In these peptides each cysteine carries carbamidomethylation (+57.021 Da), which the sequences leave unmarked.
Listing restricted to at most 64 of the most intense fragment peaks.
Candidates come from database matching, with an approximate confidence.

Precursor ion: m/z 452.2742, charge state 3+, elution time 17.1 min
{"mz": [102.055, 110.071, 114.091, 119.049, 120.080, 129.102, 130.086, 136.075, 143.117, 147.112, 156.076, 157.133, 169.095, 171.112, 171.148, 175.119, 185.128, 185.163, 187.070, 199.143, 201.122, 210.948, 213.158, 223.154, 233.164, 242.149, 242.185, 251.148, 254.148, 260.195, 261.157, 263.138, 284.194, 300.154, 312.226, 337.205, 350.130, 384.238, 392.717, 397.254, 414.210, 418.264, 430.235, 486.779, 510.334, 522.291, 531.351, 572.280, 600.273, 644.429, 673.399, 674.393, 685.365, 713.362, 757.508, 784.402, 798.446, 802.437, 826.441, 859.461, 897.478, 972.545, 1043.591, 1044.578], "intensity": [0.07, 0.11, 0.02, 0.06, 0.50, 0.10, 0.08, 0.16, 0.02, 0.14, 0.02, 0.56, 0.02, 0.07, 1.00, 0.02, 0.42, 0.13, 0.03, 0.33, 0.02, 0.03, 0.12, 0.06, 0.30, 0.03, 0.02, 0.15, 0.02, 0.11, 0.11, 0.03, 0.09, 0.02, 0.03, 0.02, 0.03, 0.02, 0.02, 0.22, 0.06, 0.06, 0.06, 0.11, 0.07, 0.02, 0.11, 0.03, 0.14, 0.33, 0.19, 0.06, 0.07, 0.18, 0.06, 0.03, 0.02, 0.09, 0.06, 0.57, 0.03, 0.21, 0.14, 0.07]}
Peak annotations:
y1	147.112
y2	260.195
y3	397.254
y4	510.334
y5	673.399
y5++	337.205
y6	802.437
y7	859.461
y7++	430.235
y8	972.545
y8++	486.779
y9	1043.591
y9++	522.291
b2	199.143
b3	312.226
y1-H2O	129.102
y1-NH3	130.086
y2-H2O	242.185
y6-H2O++	392.717
a2	171.148
internal LG-CO	143.117
internal LA-CO	157.133
internal LG	171.112
internal LA	185.128
internal VL-CO	185.163
internal GE	187.070
internal VL	213.158
internal LH-CO	223.154
internal ALG	242.149
internal LH	251.148
internal VLA	284.194
internal LGE	300.154
internal GEY	350.130
internal YLH	414.210
imm(E)	102.055
imm(H)	110.071
imm(Y)	136.075
Call: VVLALGEYLHIK [firm]
Modifications: none; Molecular formula: C65H107N15O16; Mass error: -0.9 ppm; Matched intensity: 70%; Bond coverage: 10 of 11; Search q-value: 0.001; Protein: RNA helicase (ifdA, P90529); Organism: Dictyostelium discoideum; Neutral mass: 1353.801 Da; Residues the ladder does not order: none

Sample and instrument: Organisms in this study: Dictyostelium discoideum and Salmonella enterica subsp. enterica serovar Typhimurium str. 14028S. Sample details: fraction: gel slice 6. Digestion: trypsin. Fragmentation was carried out by HCD, with Q Exactive as the instrument.